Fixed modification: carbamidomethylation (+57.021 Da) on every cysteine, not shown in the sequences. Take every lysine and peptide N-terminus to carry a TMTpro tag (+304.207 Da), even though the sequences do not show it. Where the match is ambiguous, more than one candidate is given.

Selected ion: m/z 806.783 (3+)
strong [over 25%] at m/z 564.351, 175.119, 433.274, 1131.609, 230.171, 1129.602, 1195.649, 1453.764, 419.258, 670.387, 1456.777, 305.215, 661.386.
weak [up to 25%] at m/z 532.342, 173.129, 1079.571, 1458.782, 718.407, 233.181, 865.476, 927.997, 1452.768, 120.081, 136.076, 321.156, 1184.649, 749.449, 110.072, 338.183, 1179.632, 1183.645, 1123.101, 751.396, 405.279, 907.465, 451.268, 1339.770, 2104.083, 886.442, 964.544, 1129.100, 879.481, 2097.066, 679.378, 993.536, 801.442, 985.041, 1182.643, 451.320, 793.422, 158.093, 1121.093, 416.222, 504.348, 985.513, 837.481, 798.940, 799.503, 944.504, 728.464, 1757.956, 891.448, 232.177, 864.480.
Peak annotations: 175.119 y1, 338.183 y2, 451.268 y3, 564.351 y4, 679.378 y5, 793.422 y6, 907.465 y7, 1339.770 y8, 670.387 y8²⁺, 1757.956 y12, 879.481 y12²⁺, 993.536 y14²⁺, 433.274 b1, 532.342 b2, 661.386 b3, 718.407 b4, 865.476 b5, 964.544 b6, 1079.571 b7, 927.997 b11²⁺, 158.093 y1-NH3, 321.156 y2-NH3, 405.279 a1, 504.348 a2, 837.481 a5, 120.081 Imm-F, 136.076 Imm-Y, 305.215 tag ion
Possible sequences:
1. QVEGFVDKNNDLLYR - 0.99
Monoisotopic mass: 2417.3200 Da
Matched intensity: 51%
Backbone bonds with an ion: 14 of 14
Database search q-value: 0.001
Cleavage: one end was not made by the enzyme
Residues the ladder does not order: none

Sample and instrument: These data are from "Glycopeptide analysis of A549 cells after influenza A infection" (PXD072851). Sample details: organism: Homo sapiens; influenza A virus; strain: A549; material: cells; fraction: F14. Enzymatic digestion was performed using trypsin. Peptides were fragmented with HCD.